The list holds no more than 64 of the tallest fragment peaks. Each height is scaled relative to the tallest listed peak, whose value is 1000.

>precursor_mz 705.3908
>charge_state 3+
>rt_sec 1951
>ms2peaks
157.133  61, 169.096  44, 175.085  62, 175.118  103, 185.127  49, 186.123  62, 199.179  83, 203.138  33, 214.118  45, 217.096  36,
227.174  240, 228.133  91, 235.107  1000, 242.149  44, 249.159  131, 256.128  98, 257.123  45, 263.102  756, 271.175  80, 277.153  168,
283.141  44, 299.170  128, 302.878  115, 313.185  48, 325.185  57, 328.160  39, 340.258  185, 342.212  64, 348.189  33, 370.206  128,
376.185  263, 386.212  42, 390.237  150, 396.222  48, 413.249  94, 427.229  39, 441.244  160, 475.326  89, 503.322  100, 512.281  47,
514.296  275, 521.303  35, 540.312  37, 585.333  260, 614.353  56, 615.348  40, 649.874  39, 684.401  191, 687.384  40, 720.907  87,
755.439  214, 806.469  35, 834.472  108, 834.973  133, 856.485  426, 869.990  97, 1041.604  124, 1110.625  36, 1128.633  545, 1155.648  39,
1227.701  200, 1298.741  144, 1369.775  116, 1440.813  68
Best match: DFLAGGIAAAVSK(cam)TAVAPIER (prob. 90%)
Modifications: carbamidomethylation on K13
Elemental formula: C94H156N26O29
Monoisotopic mass: 2113.1532 Da
Bonds covered: 15 of 20
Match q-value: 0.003
Protein match: ADP/ATP translocase 1 (Slc25a4, P48962)
Protein positions: 11-31
Measured neutral mass: 2113.151 Da
Residues the ladder does not order: D1-F2, G5-I7, P18-E20
Fragment assignments:
mz,ion
235.11,a2
263.10,b2
1128.63,y10
856.49,y8
514.30,y4
376.19,b3
585.33,y5
755.44,y7
1227.70,y11
684.40,y6
1298.74,y12
834.97,y17++ M+1
299.17,int. LAGG
1041.60,y9
1369.78,y13
834.47,y17++
175.12,y1
869.99,y18++
228.13,int. GGI
720.91,y14++
1440.81,y14
157.13,int. LA-CO
614.35,y11++
185.13,int. LA
313.19,int. GIAA
214.12,int. AAA
169.10,int. AP
242.15,int. LAG
649.87,y12++
1110.63,y10-H2O
521.30,y9++
348.19,a3

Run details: Organism of origin: Mus musculus. The sample: genotype: wild type; treatment: anti-DBT antibody pull-down. Cleavage enzyme: trypsin. These are HCD spectra acquired on Q Exactive.